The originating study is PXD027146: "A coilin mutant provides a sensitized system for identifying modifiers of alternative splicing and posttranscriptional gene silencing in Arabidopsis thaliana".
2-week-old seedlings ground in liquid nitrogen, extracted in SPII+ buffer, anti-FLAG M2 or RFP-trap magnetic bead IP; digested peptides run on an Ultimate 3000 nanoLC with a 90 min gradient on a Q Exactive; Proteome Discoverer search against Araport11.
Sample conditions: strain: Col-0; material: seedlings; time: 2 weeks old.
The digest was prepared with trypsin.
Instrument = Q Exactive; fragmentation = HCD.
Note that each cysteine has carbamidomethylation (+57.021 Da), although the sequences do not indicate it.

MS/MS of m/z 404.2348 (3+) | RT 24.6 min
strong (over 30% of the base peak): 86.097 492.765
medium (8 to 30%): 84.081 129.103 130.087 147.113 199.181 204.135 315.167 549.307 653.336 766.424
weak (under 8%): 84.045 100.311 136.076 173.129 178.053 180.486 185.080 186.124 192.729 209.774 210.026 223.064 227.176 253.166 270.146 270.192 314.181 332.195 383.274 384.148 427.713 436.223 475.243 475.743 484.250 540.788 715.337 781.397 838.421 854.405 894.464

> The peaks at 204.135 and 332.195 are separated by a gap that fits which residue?
Subtraction gives 128.060, which matches the residue mass of glutamine (Q) (128.059).

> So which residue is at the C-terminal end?
Residue: lysine (K).

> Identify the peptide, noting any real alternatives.
LLLRGPNDQGK - 0.99

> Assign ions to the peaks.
{"Q-NH3 immonium": 84.045, "K-NH3 immonium": 84.081, "L/I immonium": 86.097, "y1-H2O": 129.103, "y1-NH3": 130.087, "y1": 147.113, "y2-H2O": 186.124, "a2": 199.181, "y2": 204.135, "b2": 227.176, "LR internal": 270.192, "y3-H2O": 314.181, "y3-NH3": 315.167, "y3": 332.195, "LLR internal": 383.274, "y8-NH3 2+": 427.713, "y8 2+": 436.223, "y9-NH3 2+": 484.250, "y9 2+": 492.765, "y10 2+": 549.307, "y7": 715.337, "y8-NH3": 854.405}

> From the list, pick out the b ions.
b2.

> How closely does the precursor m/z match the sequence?
Calculation gives m/z 404.2349, hence an error of -0.3 ppm.